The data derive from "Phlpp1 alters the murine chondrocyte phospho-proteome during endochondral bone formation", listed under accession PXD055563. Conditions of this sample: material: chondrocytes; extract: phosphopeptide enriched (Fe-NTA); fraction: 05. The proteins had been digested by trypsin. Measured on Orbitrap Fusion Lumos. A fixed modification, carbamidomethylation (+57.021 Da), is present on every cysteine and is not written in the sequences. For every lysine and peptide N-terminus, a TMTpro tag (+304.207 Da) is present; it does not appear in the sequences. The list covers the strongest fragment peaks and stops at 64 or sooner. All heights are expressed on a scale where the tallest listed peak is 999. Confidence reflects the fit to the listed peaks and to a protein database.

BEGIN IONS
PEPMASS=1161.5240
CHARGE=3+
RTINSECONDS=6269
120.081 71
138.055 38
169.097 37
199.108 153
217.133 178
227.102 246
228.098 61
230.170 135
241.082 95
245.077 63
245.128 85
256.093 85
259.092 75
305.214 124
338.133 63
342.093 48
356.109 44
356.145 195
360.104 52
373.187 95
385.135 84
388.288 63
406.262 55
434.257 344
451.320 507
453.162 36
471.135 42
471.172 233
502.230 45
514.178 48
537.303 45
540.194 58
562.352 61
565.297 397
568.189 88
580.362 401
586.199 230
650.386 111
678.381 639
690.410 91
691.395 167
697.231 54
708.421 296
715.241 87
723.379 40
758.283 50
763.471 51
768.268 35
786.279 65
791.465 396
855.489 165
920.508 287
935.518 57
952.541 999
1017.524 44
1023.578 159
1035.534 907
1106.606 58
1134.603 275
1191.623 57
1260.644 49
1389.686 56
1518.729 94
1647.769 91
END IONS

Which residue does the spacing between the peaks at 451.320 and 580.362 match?
The gap is 129.042, which matches glutamate (E), residue mass 129.043.

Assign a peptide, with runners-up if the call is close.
{"EMLLEDVGS(+79.97)EEEPEEDDEAPFQEK": 0.99}

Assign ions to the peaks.
952.541 (y5), 1035.534 (b6), 678.381 (b3), 451.320 (y1), 580.362 (y2), 565.297 (b2), 791.465 (b4), 434.257 (b1), 708.421 (y3), 920.508 (b5), 1134.603 (b7), 227.102 (int. EP), 471.172 (int. PEED), 586.199 (int. PEEDD), 356.145 (int. EEP), 217.133 (int. PF-CO), 691.395 (y3-NH3), 855.489 (y4), 1023.578 (y6), 199.108 (int. EP-CO), 305.214 (tag ion), 650.386 (a3), 241.082 (int. EE-H2O), 373.187 (int. PFQ), 1518.729 (b11-H3PO4), 690.410 (y3-H2O), 1647.769 (b12-H3PO4), 715.241 (int. PEEDDE), 245.128 (int. PF), 259.092 (int. EE), 120.081 (immonium F), 245.077 (int. ED), 338.133 (int. EEP-H2O), 562.352 (y2-H2O), 1106.606 (a7), 935.518 (y5-NH3), 1191.623 (b8), 1389.686 (b10-H3PO4), 406.262 (a1), 360.104 (int. EDD), 763.471 (a4), 1260.644 (b9-H3PO4), 342.093 (int. EDD-H2O), 502.230 (int. PFQE), 537.303 (a2), 1017.524 (b6-H2O), 169.097 (int. AP)

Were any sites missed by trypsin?
Missed sites: 0.

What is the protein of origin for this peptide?
Nuclear ubiquitous casein and cyclin-dependent kinase substrate 1 (Nucks1, Q80XU3), residues 105 to 128.